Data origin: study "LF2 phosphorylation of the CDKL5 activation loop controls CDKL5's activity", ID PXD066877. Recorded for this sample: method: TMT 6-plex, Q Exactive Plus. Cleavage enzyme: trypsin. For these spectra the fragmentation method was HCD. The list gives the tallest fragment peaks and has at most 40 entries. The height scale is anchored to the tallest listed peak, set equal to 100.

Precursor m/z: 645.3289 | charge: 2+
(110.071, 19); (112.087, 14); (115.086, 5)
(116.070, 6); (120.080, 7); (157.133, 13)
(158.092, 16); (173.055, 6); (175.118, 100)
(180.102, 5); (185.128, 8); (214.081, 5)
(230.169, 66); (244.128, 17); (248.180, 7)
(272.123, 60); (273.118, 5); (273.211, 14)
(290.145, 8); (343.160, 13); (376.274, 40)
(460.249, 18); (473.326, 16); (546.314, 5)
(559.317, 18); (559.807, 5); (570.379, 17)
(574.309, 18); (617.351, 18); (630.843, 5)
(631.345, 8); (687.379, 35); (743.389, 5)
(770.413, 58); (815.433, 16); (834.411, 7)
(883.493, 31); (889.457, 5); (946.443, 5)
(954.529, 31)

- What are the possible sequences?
  DGVAIM(ox)QVAVDR
How sure: 99%

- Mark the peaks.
  y1 = 175.118 | y2 = 290.145 | y4 = 460.249 | y5 = 559.317 | y6 = 687.379 | y7 = 834.411 | b2 = 173.055 | b3 = 272.123 | b4 = 343.160 | y1-NH3 = 158.092 | y2-NH3 = 273.118 | y7-CH4SO = 770.413 | y8-CH4SO = 883.493 | y9-CH4SO = 954.529 | a3 = 244.128 | int. AI-CO = 157.133 | int. AI = 185.128 | R-NH3 immonium = 112.087

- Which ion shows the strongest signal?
  The signal at m/z 175.118 is annotated y1: the last residue (R), charge 1+.

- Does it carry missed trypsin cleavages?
  Zero missed sites.